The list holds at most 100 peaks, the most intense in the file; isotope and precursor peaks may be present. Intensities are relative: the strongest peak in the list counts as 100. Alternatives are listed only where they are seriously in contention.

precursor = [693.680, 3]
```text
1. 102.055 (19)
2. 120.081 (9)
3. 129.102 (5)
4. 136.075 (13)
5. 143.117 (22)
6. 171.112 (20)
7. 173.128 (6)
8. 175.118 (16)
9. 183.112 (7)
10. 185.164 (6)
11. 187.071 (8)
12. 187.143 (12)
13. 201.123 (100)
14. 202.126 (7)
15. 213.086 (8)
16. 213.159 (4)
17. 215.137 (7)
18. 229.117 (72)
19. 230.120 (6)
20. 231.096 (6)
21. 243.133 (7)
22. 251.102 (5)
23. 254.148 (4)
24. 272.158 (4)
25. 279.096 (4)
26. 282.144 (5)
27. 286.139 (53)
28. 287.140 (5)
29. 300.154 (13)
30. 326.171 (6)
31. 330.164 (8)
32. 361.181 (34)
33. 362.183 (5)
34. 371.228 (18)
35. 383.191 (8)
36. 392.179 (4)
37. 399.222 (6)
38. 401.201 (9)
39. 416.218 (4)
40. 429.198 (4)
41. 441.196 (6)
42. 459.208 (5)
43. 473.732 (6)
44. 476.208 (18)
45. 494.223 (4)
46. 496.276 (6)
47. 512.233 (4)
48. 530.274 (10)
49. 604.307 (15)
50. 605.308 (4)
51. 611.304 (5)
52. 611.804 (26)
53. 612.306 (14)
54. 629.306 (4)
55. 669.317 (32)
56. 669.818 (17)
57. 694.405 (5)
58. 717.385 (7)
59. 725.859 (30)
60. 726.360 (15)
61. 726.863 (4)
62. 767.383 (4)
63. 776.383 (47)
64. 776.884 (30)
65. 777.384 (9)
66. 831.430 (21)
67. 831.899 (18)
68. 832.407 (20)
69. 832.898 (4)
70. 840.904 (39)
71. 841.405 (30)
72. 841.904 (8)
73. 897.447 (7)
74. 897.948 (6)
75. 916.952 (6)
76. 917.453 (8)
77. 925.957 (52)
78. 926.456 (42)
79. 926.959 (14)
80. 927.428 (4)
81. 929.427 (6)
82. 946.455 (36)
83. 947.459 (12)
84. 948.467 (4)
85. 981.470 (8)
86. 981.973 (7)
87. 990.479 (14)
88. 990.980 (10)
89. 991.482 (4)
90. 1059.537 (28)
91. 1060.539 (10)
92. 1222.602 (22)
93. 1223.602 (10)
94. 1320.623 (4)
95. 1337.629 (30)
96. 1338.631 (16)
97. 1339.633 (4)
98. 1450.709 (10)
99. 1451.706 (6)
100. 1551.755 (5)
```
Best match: VEGLETLDYLDNLKDGER (99%)
Mods: none
Share of listed intensity explained: 93%
Cleavages seen: 16 of 17
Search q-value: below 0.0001
Residues the ladder does not order: G16-E17
Peak identities: Imm-E 102.055; Imm-Y 136.075; GL-28 internal 143.117; GL internal 171.112; y1 175.118; EG internal 187.071; TL-28 internal 187.143; a2 201.123; a2 iso1 202.126; ET-18 internal 213.086; TL internal 215.137; b2 229.117; b2 iso1 230.120; ET internal 231.096; LE internal 243.133; DY-28 internal 251.102; DY internal 279.096; EGL-18 internal 282.144; b3 286.139; b3 iso1 287.140; EGL internal 300.154; TLD internal 330.164; y3 361.181; y3 iso1 362.183; a4 371.228; LDY internal 392.179; b4 399.222; GLET internal 401.201; y7(2+) 416.218; EGLE internal 429.198; ETLD internal 459.208; y8(2+) 473.732; y4 476.208; y9(2+) 530.274; y5 604.307; y5 iso1 605.308; b6-18 611.304; y10(2+) 611.804; y10(2+) iso1 612.306; b6 629.306; y11(2+) 669.317; y11(2+) iso1 669.818; y6 717.385; y12(2+) 725.859; y12(2+) iso1 726.360; y12(2+) iso2 726.863; y13-18(2+) 767.383; y13(2+) 776.383; y13(2+) iso1 776.884; y13(2+) iso2 777.384; y7 831.430; y14-18(2+) 831.899; y14-18(2+) iso1 832.407; y14(2+) 840.904; y14(2+) iso1 841.405; y14(2+) iso2 841.904; y15(2+) 897.447; y15(2+) iso1 897.948; y16-18(2+) 916.952; y16-18(2+) iso1 917.453; y16(2+) 925.957; y16(2+) iso1 926.456; y16(2+) iso2 926.959; y8-17 929.427; y8 946.455; y8 iso1 947.459; y8 iso2 948.467; y17-18(2+) 981.470; y17-18(2+) iso1 981.973; y17(2+) 990.479; y17(2+) iso1 990.980; y17(2+) iso2 991.482; y9 1059.537; y9 iso1 1060.539; y10 1222.602; y10 iso1 1223.602; y11 1337.629; y11 iso1 1338.631; y11 iso2 1339.633; y12 1450.709; y12 iso1 1451.706; y13 1551.755

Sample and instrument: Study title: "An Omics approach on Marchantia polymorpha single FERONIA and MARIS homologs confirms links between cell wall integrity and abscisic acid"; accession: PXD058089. The biological source of the sample is Marchantia polymorpha. Experimental condition: run type: fraction series; material: thallus with rhizoids; pooled conditions: Tak-1, Tak-2, Mpfer-1, Mpmri-1; extract: strong cation exchange fractionation; fraction: SCX fraction 8. Enzyme: trypsin. The measurements used Q Exactive Plus as the mass spectrometer and HCD for fragmentation.